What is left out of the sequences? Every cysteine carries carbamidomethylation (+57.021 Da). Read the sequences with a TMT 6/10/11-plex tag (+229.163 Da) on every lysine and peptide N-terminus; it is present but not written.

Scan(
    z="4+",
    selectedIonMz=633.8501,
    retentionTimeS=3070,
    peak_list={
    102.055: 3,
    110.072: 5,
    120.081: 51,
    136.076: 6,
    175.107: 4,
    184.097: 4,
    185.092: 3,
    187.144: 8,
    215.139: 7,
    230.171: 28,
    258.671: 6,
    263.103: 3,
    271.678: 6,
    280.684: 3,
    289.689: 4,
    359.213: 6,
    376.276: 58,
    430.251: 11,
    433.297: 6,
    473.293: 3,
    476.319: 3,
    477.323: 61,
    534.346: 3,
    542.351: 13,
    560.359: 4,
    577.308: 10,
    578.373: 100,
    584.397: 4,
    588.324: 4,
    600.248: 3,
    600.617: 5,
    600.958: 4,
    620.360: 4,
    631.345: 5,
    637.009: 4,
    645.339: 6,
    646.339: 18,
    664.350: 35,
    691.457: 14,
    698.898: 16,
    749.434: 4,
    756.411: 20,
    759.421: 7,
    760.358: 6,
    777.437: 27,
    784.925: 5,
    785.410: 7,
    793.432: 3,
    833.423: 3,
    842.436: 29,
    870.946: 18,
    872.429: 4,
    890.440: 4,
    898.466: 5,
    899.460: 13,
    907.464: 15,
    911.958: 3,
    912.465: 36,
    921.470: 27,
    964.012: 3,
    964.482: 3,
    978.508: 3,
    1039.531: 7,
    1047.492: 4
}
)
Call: EAFSLFDKDGDGTITTK, 0.99
Chemical formula: C105[13C]12H185N22[15N]3O36
Cleavages seen: 14 of 16
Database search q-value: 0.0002
Neutral mass: 2531.371 Da
Order not shown by the fragments: F3-S4, F6-D7
Annotated peaks: [(102.055, "immonium E"), (120.081, "immonium F"), (187.144, "int TI-CO"), (215.139, "int TI"), (230.171, "intact tag"), (263.103, "int FD"), (280.684, "y3-H2O++"), (289.689, "y3++"), (359.213, "b1"), (376.276, "y1"), (430.251, "b2"), (473.293, "int DK"), (477.323, "y2"), (560.359, "y3-H2O"), (578.373, "y3"), (620.360, "int FDK"), (645.339, "int DKDG"), (646.339, "b4-H2O"), (664.350, "b4"), (691.457, "y4"), (698.898, "b8++"), (756.411, "b9++"), (759.421, "b5-H2O"), (777.437, "b5"), (784.925, "b10++"), (833.423, "b11-H2O++"), (842.436, "b11++"), (870.946, "b12++"), (912.465, "b13-H2O++"), (921.470, "b13++"), (1039.531, "b7")]

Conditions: Organism(s): Mus musculus. Proteins were digested with trypsin. The fragmentation method was HCD, and the measurements were made on Q Exactive Plus.